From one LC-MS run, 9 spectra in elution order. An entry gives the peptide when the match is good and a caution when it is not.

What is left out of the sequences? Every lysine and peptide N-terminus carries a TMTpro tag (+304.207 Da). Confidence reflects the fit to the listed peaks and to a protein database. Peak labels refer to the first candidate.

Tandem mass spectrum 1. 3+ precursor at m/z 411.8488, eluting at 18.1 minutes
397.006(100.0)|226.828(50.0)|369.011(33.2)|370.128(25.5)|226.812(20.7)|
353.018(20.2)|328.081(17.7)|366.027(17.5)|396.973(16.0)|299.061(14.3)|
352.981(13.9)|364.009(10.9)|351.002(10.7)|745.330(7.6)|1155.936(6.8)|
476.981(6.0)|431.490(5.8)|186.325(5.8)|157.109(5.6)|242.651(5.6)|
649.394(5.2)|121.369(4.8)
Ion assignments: none made
Interpretation: no reliable match

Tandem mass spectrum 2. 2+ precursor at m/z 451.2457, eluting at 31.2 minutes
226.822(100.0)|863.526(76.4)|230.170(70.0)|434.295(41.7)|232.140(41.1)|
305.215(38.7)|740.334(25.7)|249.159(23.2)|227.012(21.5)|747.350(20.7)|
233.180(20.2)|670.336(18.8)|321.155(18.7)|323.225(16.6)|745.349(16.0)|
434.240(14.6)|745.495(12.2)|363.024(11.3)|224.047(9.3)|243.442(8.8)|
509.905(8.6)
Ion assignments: none made
Interpretation: no confident match

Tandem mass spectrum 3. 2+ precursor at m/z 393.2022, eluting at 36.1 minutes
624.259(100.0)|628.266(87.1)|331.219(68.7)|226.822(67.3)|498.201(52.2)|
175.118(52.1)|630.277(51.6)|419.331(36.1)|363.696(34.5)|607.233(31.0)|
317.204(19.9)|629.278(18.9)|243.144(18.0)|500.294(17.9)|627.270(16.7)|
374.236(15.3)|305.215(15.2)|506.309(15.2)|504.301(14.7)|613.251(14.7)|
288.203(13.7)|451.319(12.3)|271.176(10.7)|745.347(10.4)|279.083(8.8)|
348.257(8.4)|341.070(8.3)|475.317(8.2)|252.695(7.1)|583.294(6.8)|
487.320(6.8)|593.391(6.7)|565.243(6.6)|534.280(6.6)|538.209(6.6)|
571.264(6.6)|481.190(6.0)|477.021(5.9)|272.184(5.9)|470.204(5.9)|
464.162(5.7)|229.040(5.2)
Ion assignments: none made
Interpretation: none found

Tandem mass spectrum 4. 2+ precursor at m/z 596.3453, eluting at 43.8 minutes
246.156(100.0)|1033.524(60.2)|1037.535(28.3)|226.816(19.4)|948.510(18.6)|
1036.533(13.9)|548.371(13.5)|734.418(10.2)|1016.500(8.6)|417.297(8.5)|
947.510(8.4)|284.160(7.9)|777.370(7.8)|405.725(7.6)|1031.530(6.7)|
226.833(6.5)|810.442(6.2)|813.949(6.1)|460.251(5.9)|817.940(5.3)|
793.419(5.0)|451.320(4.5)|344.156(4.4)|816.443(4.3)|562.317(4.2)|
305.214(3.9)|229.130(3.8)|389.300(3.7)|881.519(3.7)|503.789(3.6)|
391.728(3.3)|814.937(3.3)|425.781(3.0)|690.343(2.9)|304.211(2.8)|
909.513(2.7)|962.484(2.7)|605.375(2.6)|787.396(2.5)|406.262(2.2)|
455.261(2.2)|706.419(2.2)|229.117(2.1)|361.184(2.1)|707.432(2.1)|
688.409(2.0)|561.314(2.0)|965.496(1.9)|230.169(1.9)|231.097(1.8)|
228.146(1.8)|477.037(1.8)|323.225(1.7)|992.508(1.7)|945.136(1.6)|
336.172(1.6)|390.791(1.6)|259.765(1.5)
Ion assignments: none made
Interpretation: no peptide assigned

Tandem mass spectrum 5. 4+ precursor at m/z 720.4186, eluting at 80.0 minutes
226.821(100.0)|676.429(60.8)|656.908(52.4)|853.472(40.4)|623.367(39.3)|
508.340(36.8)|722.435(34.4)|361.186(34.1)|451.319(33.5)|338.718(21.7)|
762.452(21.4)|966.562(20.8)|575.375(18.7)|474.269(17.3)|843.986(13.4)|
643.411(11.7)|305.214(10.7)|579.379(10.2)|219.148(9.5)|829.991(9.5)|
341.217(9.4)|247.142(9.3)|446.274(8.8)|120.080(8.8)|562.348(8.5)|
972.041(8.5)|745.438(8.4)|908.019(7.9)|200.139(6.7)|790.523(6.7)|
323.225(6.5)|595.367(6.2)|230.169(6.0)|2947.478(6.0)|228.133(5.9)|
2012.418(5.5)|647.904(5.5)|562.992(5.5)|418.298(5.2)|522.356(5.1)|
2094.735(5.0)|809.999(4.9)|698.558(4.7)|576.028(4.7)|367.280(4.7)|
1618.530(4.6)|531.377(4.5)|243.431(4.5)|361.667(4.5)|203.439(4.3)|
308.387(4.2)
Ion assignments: 451.319 (y1 +K), 579.379 (y2 +Q), 676.429 (y3 +P), 338.718 (y3^2), 418.298 (b1 +L), 531.377 (b2 +I), 575.375 (b5^2 +EGK), 656.908 (b6^2 +Y), 762.452 (b8^2 +PN), 843.986 (b9^2 +Y), 908.019 (b10^2 +Q), 972.041 (b11^2 +Q), 562.348 (y2-NH3), 647.904 (b6-H2O^2), 120.080 (Imm-F), 305.214 (cleaved tag)
Interpretation: LIEGKYPNYQQFIPQK
Conf.: confident

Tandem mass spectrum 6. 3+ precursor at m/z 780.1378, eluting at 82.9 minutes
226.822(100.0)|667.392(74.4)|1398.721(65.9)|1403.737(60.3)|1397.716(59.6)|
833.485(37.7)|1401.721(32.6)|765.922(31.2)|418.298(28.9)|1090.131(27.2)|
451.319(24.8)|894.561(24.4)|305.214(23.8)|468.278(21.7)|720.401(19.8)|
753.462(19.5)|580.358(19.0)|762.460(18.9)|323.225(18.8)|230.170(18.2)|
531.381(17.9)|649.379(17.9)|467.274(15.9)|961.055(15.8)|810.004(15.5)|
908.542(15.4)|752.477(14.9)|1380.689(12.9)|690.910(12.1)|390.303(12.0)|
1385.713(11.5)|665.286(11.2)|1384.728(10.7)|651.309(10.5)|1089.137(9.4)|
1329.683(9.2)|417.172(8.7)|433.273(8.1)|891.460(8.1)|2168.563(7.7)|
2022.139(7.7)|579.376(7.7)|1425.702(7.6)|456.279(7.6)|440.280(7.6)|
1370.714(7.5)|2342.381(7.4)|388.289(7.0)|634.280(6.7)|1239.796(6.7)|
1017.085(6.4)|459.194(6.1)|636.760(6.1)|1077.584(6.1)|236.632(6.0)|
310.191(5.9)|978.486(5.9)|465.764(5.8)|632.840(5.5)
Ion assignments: 720.401 (y6), 833.485 (y7 +L), 690.910 (y9^2 +KD), 961.055 (y14^2), 418.298 (b1 +I), 531.381 (b2 +L), 753.462 (b8^2), 810.004 (b9^2 +L), 390.303 (a1), 305.214 (cleaved tag)
Interpretation: ILLQADKDLPYATLR
Conf.: likely

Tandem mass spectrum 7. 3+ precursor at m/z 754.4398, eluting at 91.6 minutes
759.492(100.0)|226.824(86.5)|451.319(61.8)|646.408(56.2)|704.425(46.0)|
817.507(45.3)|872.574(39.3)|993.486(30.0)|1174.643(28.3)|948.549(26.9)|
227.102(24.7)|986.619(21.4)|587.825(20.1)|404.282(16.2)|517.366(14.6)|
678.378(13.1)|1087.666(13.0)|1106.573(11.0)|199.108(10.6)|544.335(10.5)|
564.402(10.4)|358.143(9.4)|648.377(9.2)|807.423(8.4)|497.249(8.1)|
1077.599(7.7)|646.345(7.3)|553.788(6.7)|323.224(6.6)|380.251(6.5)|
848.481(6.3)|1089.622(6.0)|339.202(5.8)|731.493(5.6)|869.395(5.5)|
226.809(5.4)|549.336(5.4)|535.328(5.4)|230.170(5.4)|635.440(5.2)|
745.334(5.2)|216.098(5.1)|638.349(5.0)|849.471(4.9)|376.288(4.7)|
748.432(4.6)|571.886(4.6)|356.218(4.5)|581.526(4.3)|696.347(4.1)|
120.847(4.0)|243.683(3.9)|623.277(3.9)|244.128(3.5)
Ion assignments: none made
Interpretation: no confident match

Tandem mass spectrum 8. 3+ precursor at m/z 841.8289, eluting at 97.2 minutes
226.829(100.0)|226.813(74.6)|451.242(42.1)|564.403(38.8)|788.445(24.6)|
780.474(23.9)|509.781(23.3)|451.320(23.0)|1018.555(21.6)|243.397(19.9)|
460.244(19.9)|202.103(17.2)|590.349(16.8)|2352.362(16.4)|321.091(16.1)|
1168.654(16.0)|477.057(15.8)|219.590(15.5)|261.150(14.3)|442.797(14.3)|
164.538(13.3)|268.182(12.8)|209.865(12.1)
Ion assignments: 451.320 (y1 +K), 564.403 (y2 +L), 780.474 (y4 +SE), 590.349 (b3 +ADV), 788.445 (b5 +PT), 1018.555 (b7 +MV)
Interpretation: ADVPTMVLVPAFVVSELK
Conf.: probable

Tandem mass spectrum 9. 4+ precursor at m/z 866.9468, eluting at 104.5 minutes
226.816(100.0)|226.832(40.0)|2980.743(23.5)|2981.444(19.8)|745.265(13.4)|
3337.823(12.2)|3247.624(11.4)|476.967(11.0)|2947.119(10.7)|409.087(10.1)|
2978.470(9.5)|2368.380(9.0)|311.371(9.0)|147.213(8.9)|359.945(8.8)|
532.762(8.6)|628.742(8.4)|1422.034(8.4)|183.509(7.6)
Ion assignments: none made
Interpretation: not identified

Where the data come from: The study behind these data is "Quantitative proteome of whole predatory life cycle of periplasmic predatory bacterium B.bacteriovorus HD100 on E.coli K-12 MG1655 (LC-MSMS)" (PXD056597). The origin of the sample is Bdellovibrio bacteriovorus HD100. Sample details: strain: HD100 and K-12 MG1655; material: cell pellet; genotype: wild type; medium: Ca/HEPES buffer. The enzyme used for digestion was trypsin. The mass spectrometer used for acquisition was Orbitrap Fusion Lumos.